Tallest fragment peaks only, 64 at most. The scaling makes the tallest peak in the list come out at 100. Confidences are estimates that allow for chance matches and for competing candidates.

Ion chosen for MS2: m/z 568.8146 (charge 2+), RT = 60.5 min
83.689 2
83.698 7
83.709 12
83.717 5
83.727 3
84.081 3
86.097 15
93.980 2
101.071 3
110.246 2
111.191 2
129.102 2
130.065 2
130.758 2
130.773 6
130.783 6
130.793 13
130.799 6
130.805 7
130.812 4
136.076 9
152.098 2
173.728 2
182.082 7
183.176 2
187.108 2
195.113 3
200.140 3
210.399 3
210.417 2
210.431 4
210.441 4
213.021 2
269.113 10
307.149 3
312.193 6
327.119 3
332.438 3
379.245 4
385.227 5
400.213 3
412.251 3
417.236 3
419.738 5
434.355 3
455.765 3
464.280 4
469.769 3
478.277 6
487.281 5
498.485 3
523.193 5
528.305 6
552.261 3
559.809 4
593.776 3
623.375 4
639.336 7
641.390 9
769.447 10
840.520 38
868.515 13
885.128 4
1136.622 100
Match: RGWKLQVSY
Confidence: 99%
Other possibilities: none found
Modified residues: none | Mass error: +0.7 ppm | Bond coverage: 6 of 8 | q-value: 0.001 | Protein's organism: Homo sapiens
Assigned peaks:
83.689 2 unknown
83.698 7 unknown
83.709 12 unknown
83.717 5 unknown
83.727 3 unknown
84.081 3 imm K-NH3
86.097 15 imm L/I
93.980 2 unknown
101.071 3 imm Q
110.246 2 unknown
111.191 2 unknown
129.102 2 unknown
130.065 2 unknown
130.758 2 unknown
130.773 6 unknown
130.783 6 unknown
130.793 13 unknown
130.799 6 unknown
130.805 7 unknown
130.812 4 unknown
136.076 9 imm Y
152.098 2 unknown
173.728 2 unknown
182.082 7 y1
183.176 2 unknown
187.108 2 unknown
195.113 3 unknown
200.140 3 unknown
210.399 3 unknown
210.417 2 unknown
210.431 4 unknown
210.441 4 unknown
213.021 2 unknown
269.113 10 y2
307.149 3 unknown
312.193 6 b5-H2O++
327.119 3 unknown
332.438 3 unknown
379.245 4 unknown
385.227 5 b6++
400.213 3 b3
412.251 3 unknown
417.236 3 unknown
419.738 5 unknown
434.355 3 unknown
455.765 3 unknown
464.280 4 unknown
469.769 3 b8-NH3++
478.277 6 b8++
487.281 5 unknown
498.485 3 unknown
523.193 5 unknown
528.305 6 b4
552.261 3 unknown
559.809 4 precursor-H2O++
593.776 3 unknown
623.375 4 b5-H2O
639.336 7 unknown
641.390 9 b5
769.447 10 b6
840.520 38 a7
868.515 13 b7
885.128 4 unknown
1136.622 100 precursor

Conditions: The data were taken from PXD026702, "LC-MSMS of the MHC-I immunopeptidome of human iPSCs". Sample organism: Homo sapiens. Sample conditions: strain: Fibro-iPSC; material: cells; treatment: interferon gamma; dose: 40 ng/mL; time: 72 hours; extract: MHC class I immunoprecipitation (W6/32). Peptides analyzed as is, no protease digest. Measurements were performed with Q Exactive HF as the instrument.